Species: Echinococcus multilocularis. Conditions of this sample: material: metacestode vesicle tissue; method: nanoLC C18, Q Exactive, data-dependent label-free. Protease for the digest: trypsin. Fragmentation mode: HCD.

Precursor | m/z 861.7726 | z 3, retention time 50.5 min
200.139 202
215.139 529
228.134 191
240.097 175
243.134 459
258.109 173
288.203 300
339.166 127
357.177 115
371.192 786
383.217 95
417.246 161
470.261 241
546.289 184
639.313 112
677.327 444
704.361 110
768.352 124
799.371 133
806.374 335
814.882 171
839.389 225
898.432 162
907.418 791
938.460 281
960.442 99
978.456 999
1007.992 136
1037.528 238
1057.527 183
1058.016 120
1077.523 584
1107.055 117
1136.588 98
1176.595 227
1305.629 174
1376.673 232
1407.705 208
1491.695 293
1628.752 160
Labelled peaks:
ion	m/z
y2	288.20
y3	417.25
y4	546.29
y5	677.33
y5(2+)	339.17
y6	806.37
y7	907.42
y8	978.46
y9	1077.52
y10	1176.60
y11	1305.63
y12	1376.67
y13	1491.70
y14	1628.75
y14(2+)	814.88
y18(2+)	1007.99
y19(2+)	1057.53
y20(2+)	1107.06
b2	243.13
b3	371.19
b4	470.26
b13	1407.71
b13(2+)	704.36
y8-H2O	960.44
a2	215.14
QV-CO internal	200.14
QV internal	228.13
EQ-H2O internal	240.10
EQ internal	258.11
EQV internal	357.18
Top hit: IEQVVATTLHDAEVVATEMEELR
Certainty: 99%
Also possible: none
Mods: none
Precursor mass error: +2.4 ppm
Bond coverage: 17 of 22
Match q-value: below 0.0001
From protein: Expressed protein (EmuJ_000990300, A0A068YFT6)
Organism: Echinococcus multilocularis